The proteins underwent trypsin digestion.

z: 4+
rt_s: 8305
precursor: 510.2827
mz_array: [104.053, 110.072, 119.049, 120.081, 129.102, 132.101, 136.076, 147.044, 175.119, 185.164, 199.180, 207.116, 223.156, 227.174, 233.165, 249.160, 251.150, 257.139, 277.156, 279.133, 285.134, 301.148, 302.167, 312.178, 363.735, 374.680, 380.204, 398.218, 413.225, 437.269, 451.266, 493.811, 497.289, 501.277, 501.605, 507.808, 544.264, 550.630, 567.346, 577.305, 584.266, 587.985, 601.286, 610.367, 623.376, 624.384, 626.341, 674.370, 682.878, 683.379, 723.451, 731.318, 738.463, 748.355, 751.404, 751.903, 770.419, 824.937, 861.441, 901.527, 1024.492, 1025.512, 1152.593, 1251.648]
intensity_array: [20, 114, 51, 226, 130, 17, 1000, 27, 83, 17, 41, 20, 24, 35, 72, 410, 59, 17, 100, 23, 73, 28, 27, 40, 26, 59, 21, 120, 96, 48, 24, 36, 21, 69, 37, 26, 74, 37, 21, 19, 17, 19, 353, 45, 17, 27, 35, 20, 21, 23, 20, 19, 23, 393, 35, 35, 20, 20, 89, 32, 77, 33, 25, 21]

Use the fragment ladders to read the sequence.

The precursor's neutral mass is 2037.102 Da, given m/z 510.2827 and charge 4+.

y series, read from the C-terminus, starting from water plus a proton (19.018):
y1 175.119: +156.101 = R
y2 312.178: +137.059 = H
y3 413.225: +101.047 = T
y4 544.264: +131.039 = M
y5 601.286: +57.022 = G
y6 748.355: +147.069 = F
y7 861.441: +113.086 = L/I
y8 1024.492: +163.051 = Y
y9 1152.593: +128.101 = K
y10 1251.648: +99.055 = V
Step from the final y ion to the whole peptide (MH+): 786.46 = a gap that this step does not resolve

b series, reading in from the N-terminus, initial value a proton (1.007):
b2 277.156: +276.149 = perhaps L/I + Y (order unknown)
b 674.370: +397.214 = a gap that this step does not resolve

Across the two ladders, b 674.370 to the complement of y 1251.648: 113.10 = L/I

Reading, N- to C-terminus: [gap 276.149][gap 397.214]LVKYLFGMTHR (unresolved stretches are given as masses). Leu and Ile weigh the same, so both are written L.

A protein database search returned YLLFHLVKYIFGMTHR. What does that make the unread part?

Gap 276.149 -> YL (276.147)
Gap 397.214 -> LFH (397.211)
Peptide mass: 2037.102 Da (calculated).

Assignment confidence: very high, 99%
Peaks accounted for:
m/z 104.053: immonium M
m/z 110.072: immonium H
m/z 120.081: immonium F
m/z 136.076: immonium Y
m/z 175.119: y1
m/z 199.180: internal LL-CO
m/z 207.116: y3 2+
m/z 223.156: internal HL-CO
m/z 227.174: internal LL
m/z 249.160: a2
m/z 251.150: internal HL
m/z 257.139: internal FH-CO
m/z 277.156: b2
m/z 285.134: internal FH
m/z 301.148: y5 2+
m/z 312.178: y2
m/z 374.680: y6 2+
m/z 398.218: internal LFH
m/z 413.225: y3
m/z 497.289: internal FHLV
m/z 501.277: y12 3+
m/z 507.808: b8 2+
m/z 544.264: y4
m/z 584.266: y5-NH3
m/z 587.985: y14 3+
m/z 601.286: y5
m/z 626.341: y10 2+
m/z 674.370: b5
m/z 682.878: y11 2+
m/z 683.379: y11 2+ isotope
m/z 731.318: y6-NH3
m/z 748.355: y6
m/z 751.404: y12 2+
m/z 751.903: y12 2+ isotope
m/z 824.937: y13 2+
m/z 861.441: y7
m/z 1024.492: y8
m/z 1152.593: y9
m/z 1251.648: y10